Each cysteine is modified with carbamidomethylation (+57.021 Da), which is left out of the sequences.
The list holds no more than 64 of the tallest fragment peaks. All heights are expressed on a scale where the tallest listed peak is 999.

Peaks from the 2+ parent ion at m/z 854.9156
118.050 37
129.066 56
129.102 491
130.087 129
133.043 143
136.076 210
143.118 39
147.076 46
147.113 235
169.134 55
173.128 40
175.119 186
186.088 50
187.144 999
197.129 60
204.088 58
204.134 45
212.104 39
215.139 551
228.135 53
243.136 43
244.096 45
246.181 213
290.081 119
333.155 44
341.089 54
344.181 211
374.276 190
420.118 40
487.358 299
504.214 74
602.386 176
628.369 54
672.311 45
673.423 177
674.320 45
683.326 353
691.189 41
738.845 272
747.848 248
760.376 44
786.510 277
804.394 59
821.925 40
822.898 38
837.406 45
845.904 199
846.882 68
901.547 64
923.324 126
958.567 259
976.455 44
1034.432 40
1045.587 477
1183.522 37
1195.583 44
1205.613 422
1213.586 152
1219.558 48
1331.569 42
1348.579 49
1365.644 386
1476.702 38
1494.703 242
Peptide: TLECCSGDLADLKVK [very high]
Precursor mass error: -0.3 ppm
Bonds covered: 14 of 14
Measured neutral mass: 1707.817 Da
Residues whose order the peaks leave open: none
Interpreted peaks: 129.102 [y(1)-H2O], 130.087 [y(1)-NH3], 133.043 [immonium C(cam)], 147.113 [y(1)], 187.144 [a(2)], 197.129 [b(2)-H2O], 215.139 [b(2)], 243.136 [int(LE)], 246.181 [y(2)], 290.081 [int(EC)], 344.181 [b(3)], 374.276 [y(3)], 420.118 [int(CSGD)], 487.358 [y(4)], 504.214 [b(4)], 602.386 [y(5)], 673.423 [y(6)], 674.320 [y(12)-H2O++], 683.326 [y(12)++], 738.845 [y(13)-H2O++], 747.848 [y(13)++], 786.510 [y(7)], 804.394 [y(14)++], 845.904 [precursor-H2O++], 901.547 [y(8)], 923.324 [b(8)], 958.567 [y(9)], 1045.587 [y(10)], 1205.613 [y(11)], 1365.644 [y(12)], 1494.703 [y(13)]

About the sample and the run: For digestion, trypsin was used.